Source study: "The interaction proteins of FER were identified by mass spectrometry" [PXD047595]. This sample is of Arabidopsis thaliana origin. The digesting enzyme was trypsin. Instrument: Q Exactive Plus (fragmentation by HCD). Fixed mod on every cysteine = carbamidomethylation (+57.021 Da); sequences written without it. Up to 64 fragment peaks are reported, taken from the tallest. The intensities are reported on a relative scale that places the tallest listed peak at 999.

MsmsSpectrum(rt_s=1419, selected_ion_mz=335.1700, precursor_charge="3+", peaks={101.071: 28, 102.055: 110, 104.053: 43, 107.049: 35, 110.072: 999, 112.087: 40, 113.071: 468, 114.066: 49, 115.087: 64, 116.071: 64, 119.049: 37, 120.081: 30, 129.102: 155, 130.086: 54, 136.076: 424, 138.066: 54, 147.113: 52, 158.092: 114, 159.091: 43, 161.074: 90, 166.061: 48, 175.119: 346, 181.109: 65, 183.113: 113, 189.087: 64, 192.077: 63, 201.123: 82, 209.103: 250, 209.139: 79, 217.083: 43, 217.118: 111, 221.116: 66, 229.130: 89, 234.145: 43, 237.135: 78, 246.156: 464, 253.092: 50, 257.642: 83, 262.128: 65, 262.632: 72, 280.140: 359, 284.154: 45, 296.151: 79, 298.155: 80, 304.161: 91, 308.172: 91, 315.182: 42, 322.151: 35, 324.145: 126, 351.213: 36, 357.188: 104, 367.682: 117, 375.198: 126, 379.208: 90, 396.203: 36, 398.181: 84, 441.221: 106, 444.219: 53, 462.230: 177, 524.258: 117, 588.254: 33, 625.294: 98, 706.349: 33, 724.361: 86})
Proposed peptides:
- AAHVYSEAR: 98%
Chemical formula: C43H66N14O14
Monoisotopic mass: 1002.4883 Da
Explained intensity: 63%
Neutral mass: 1002.488 Da
Order not fixed by the main ion series: A1-H3
Assigned peaks:
102.06: Imm-E
110.07: Imm-H
112.09: Imm-R-NH3
115.09: a2
136.08: Imm-Y
158.09: y1-NH3
175.12: y1
181.11: int(AH-CO)
189.09: int(SE-CO)
209.10: int(AH)
209.14: int(HV-CO)
217.08: int(SE)
229.13: y2-NH3
237.14: int(HV)
246.16: y2
262.13: b3-H2O
262.63: b5-H2O(2+)
280.14: b3
308.17: int(AHV)
351.21: a4
357.19: y3-H2O
375.20: y3
379.21: b4
444.22: y4-H2O
462.23: y4
524.26: b5-H2O
625.29: y5
706.35: y6-H2O
724.36: y6